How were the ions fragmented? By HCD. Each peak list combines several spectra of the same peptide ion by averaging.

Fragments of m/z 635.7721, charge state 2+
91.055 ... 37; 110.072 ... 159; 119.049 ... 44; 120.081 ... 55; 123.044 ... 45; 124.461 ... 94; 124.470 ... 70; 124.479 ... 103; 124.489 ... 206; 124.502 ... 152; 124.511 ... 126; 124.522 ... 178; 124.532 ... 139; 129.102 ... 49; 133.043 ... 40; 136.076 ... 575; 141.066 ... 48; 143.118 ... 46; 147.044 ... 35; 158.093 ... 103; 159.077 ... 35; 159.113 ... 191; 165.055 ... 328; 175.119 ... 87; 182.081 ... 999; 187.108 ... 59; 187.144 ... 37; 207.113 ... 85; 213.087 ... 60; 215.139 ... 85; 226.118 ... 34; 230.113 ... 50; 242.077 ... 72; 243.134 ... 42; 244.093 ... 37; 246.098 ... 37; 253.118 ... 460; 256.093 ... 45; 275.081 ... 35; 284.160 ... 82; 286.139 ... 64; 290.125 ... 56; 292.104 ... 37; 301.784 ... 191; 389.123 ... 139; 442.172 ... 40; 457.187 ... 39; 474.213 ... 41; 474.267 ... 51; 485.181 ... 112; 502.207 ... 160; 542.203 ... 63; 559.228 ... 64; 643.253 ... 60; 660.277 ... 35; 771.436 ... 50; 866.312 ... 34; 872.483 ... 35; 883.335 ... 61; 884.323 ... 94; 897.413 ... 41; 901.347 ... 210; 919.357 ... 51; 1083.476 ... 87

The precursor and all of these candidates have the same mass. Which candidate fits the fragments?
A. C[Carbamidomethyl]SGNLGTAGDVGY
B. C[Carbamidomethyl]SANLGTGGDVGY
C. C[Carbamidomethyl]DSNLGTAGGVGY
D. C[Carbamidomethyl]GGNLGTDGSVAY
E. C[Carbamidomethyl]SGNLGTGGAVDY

It is D, C[Carbamidomethyl]GGNLGTDGSVAY.

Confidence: 0.99
Fragment assignments:
a1: 133.043
imm Y: 136.076
internal-GT-H2O: 141.066
internal-GT: 159.077
internal-SV-CO: 159.113
y1: 182.081
internal-SV: 187.108
y2: 253.118
b3: 275.081
b4: 389.123
a5: 474.213
b5-NH3: 485.181
b5: 502.207
b6-NH3: 542.203
b6: 559.228
b7-NH3: 643.253
b7: 660.277
b10-H2O: 901.347
b10: 919.357